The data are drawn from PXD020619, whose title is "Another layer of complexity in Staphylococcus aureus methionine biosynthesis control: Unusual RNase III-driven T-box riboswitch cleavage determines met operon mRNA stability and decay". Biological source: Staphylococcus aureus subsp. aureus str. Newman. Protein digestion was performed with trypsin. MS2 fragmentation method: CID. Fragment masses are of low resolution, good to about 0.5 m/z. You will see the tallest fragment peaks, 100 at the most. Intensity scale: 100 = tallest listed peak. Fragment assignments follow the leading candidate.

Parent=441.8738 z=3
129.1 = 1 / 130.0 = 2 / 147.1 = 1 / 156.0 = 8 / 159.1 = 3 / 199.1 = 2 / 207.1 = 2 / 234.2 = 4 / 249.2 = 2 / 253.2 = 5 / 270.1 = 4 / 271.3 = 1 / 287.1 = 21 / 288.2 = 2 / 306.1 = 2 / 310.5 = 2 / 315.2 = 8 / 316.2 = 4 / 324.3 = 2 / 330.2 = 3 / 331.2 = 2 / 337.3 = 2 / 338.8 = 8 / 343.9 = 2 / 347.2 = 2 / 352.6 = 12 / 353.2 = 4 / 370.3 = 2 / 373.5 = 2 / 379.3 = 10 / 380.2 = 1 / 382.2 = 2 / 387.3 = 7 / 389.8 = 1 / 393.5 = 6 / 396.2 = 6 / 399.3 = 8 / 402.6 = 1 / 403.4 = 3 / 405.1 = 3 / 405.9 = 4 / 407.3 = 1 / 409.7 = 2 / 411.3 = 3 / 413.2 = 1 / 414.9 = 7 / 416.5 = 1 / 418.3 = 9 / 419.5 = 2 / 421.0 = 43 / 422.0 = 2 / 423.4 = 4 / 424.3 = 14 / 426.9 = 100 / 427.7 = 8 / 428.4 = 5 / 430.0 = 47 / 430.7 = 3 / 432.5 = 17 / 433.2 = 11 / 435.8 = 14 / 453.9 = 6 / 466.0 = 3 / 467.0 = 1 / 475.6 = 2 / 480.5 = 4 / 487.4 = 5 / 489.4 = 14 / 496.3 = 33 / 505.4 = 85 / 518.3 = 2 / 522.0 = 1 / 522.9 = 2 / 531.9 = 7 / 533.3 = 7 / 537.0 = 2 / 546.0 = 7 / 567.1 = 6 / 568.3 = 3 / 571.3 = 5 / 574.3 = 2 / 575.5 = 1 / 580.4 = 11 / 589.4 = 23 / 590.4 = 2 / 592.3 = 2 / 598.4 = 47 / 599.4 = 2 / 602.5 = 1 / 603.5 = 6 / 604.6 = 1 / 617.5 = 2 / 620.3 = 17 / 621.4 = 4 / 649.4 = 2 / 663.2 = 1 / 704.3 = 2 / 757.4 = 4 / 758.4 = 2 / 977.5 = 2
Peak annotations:
234.2 y2 +SK
347.2 y3 +I
418.3 y4 +A
533.3 y5 +D
620.3 y6 +S
757.4 y7 +H
379.3 y7++
505.4 y9++ +HD
598.4 y10++ +W
399.3 y10+++
315.2 b2 +[Carbamidomethyl]-AW
704.3 b5 +HDH
352.6 b5++
396.2 b6++ +S
453.9 b7++ +D
977.5 b8 +A
489.4 b8++
546.0 b9++ +I
427.7 y8-H2O++
496.3 y9-H2O++
580.4 b10-H2O++
287.1 a2
424.3 a3
589.4 b10++ or y10-H2O++
435.8 prec-H2O+++
159.1 Imm-W
419.5 y4 M+1
621.4 y6 M+1
758.4 y7 M+1
Proposed sequence: [Carbamidomethyl]-AWHDHSDAISK
Est. probability: 0.85
Chemical formula: C57H82N18O19
Calculated monoisotopic mass: 1322.6004 Da
Explained intensity: 49%
Backbone bonds with an ion: 8 of 10
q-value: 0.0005
Organism: Staphylococcus aureus
Neutral mass: 1322.600 Da
Order taken from the database: H3-D4, S10-K11